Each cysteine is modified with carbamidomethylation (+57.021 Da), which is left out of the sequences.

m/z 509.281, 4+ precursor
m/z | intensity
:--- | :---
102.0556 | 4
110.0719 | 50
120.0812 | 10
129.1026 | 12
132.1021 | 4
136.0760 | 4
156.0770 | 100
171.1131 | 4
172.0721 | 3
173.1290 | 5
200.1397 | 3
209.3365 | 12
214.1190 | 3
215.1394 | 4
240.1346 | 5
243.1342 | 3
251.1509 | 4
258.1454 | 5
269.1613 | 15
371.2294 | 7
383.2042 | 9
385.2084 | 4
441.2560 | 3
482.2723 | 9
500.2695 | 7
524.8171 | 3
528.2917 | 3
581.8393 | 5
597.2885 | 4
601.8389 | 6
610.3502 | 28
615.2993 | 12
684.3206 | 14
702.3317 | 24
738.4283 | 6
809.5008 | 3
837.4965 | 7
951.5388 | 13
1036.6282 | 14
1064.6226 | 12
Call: KELEDSLGNLRSPLVNLH (99%)
Molecular formula: C88H148N26O29
Calculated mass: 2033.0906 Da
Matched intensity: 75%
Backbone bonds with an ion: 12 of 17
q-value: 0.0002
Measured neutral mass: 2033.095 Da
Identified fragments:
y1 156.0770
y2 269.1613
y3 383.2042
y4 482.2723
y9^2+ 524.8171
y10^2+ 581.8393
y11^2+ 610.3502
b2 258.1454
b3 371.2294
b4 500.2695
b5 615.2993
b6 702.3317
y2-H2O 251.1509
y11-NH3^2+ 601.8389
b2-H2O 240.1346
b5-H2O 597.2885
b6-H2O 684.3206
internal LG 171.1131
internal GN 172.0721
internal VN 214.1190
internal EL-CO 215.1394
internal EL 243.1342
internal GNLR 441.2560
E immonium 102.0556
H immonium 110.0719

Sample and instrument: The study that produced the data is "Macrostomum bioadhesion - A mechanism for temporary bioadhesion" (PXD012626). The material is from Macrostomum lignano. The sample: strain: DV1; material: tail tissue; extract: deglycosylated. Proteins were subjected to digestion with Lys-N. These are HCD spectra acquired on Q Exactive.